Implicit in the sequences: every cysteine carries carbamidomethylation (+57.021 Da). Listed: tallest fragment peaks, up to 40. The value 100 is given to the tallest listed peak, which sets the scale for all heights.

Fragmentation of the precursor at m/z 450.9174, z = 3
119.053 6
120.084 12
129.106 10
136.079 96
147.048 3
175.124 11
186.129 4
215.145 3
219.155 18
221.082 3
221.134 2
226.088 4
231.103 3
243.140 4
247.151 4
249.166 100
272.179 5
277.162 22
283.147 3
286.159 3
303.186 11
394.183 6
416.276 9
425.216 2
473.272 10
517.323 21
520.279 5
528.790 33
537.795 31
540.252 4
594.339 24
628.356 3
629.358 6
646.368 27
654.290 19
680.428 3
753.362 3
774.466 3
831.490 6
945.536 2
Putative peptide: YLKN[Deamidated]GKETLQR
P(correct): 0.85
Not ruled out: something else (0.15)
Modified residues: deamidation on N4; Precursor error: +0.0 ppm; Neutral mass: 1349.730 Da; Stretches of unproven order: K3-N4, G5-R11
What each peak is:
537.795  y9²⁺
594.339  y10²⁺
520.279  b4
528.790  y9-H2O²⁺

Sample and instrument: Taxonomy: Homo sapiens. MS/MS fragmentation: HCD.